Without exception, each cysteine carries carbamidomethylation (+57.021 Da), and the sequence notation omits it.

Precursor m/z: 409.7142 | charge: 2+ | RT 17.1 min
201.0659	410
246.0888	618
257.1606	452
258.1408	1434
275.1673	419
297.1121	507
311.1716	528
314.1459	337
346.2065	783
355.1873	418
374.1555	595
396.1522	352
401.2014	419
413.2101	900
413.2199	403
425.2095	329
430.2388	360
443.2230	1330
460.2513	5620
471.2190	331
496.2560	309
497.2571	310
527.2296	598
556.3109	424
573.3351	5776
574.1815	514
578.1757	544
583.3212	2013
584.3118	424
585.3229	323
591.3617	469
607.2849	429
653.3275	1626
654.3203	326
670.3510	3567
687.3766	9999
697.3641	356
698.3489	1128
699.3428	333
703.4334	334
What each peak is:
275.1673,y2
346.2065,y3
460.2513,y4
573.3351,y5
687.3766,y6
246.0888,b2
257.1606,y2-18
258.1408,y2-17
443.2230,y4-17
556.3109,y5-17
670.3510,y6-17
527.2296,b5-17
401.2014,prec-17^2
314.1459,int NAQ
413.2101,int NINA
Peptide: MNINAQK [99%]
Modified residues: none; Theoretical neutral mass: 817.4116 Da; Error: +2.7 ppm; Bond coverage: 5 of 6; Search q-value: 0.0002; Precursor neutral mass: 817.414 Da; Order not shown by the fragments: Q6-K7

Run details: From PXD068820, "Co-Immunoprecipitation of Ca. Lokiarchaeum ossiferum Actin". organism=Candidatus Lokiarchaeum ossiferum. Experimental condition: material: formaldehyde-crosslinked cell lysate; treatment: anti-Lokiactin antibody pull-down; extract: immunoprecipitation, on-bead digest. Protease: trypsin. Instrument: timsTOF HT.